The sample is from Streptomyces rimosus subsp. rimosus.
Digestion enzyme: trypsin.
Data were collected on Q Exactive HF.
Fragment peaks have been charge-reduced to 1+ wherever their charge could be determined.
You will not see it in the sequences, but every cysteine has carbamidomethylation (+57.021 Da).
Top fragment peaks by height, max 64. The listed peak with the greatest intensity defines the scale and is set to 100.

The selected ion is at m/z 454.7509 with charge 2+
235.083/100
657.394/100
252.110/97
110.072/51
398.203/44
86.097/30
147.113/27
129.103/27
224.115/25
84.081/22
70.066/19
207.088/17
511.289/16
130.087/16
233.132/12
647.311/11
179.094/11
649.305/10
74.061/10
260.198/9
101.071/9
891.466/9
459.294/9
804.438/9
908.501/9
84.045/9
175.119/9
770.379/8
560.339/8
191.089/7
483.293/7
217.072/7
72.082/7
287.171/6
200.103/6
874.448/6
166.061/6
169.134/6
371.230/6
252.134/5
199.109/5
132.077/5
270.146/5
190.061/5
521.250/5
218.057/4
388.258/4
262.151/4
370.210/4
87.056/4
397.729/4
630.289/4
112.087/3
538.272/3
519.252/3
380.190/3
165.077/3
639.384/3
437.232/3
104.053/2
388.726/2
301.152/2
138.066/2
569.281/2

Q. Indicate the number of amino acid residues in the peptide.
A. Its length is 8 residues.

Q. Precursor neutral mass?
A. Mass (neutral) 907.487 Da, computed as (m/z − 1.00728) × 2.

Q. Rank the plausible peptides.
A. NHPTAQIK (0.99)

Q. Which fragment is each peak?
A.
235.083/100 [b2-NH3]
657.394/100 [y6]
252.110/97 [b2]
110.072/51 [imm H]
398.203/44 [int PTAQ]
86.097/30 [imm L/I]
147.113/27 [y1]
129.103/27 [y1-H2O]
224.115/25 [a2]
84.081/22 [imm K-NH3]
70.066/19 [imm P]
207.088/17 [unassigned]
511.289/16 [int PTAQI]
130.087/16 [y1-NH3]
233.132/12 [unassigned]
647.311/11 [unassigned]
179.094/11 [unassigned]
649.305/10 [b6]
74.061/10 [imm T]
260.198/9 [y2]
101.071/9 [imm Q]
891.466/9 [unassigned]
459.294/9 [y4]
804.438/9 [unassigned]
908.501/9 [parent]
84.045/9 [imm Q-NH3]
175.119/9 [unassigned]
770.379/8 [unassigned]
560.339/8 [y5]
191.089/7 [unassigned]
483.293/7 [unassigned]
217.072/7 [unassigned]
72.082/7 [unassigned]
287.171/6 [unassigned]
200.103/6 [int AQ]
874.448/6 [unassigned]
166.061/6 [unassigned]
169.134/6 [unassigned]
371.230/6 [y3-NH3]
252.134/5 [int PTA-H2O]
199.109/5 [int PT]
132.077/5 [unassigned]
270.146/5 [int PTA]
190.061/5 [unassigned]
521.250/5 [b5]
218.057/4 [unassigned]
388.258/4 [y3]
262.151/4 [unassigned]
370.210/4 [unassigned]
87.056/4 [a1]
397.729/4 [y7^2]
630.289/4 [unassigned]
112.087/3 [unassigned]
538.272/3 [unassigned]
519.252/3 [unassigned]
380.190/3 [unassigned]
165.077/3 [unassigned]
639.384/3 [y6-H2O]
437.232/3 [unassigned]
104.053/2 [unassigned]
388.726/2 [y7-H2O^2]
301.152/2 [int TAQ]
138.066/2 [unassigned]
569.281/2 [unassigned]

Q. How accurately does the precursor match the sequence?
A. By calculation the m/z is 454.7511, which means an error of -0.3 ppm.